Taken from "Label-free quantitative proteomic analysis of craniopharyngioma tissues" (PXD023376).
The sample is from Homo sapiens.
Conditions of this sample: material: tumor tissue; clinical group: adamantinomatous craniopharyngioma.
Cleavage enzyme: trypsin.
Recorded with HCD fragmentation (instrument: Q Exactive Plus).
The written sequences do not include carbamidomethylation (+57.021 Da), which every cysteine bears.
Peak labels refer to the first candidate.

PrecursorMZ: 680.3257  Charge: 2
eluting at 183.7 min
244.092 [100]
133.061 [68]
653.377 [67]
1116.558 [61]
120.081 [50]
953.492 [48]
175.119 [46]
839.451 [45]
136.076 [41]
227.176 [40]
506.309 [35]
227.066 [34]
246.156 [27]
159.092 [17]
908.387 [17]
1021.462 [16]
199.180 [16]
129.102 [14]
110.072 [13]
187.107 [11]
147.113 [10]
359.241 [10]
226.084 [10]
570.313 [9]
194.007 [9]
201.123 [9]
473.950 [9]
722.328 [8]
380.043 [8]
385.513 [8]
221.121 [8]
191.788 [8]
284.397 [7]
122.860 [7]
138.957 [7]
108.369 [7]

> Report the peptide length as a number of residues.
10 residues.

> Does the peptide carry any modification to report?
No, there is none to report.

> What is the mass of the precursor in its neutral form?
1358.637 Da, which is the difference m/z − 1.00728 multiplied by 2.

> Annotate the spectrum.
m/z 175.119: y1
m/z 246.156: y2
m/z 359.241: y3
m/z 506.309: y4
m/z 653.377: y5
m/z 839.451: y6
m/z 953.492: y7
m/z 1116.558: y8
m/z 244.092: b2
m/z 226.084: b2-H2O
m/z 227.066: b2-NH3
m/z 120.081: imm. F
m/z 136.076: imm. Y
m/z 159.092: imm. W

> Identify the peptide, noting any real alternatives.
DQYNWFFLAR
Match confidence: almost certain, 99%
Other possibilities: none close

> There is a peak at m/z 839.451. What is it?
Peak at m/z 839.451, assigned y6: the last 6 residues (WFFLAR), charge 1+.

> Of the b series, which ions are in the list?
b2.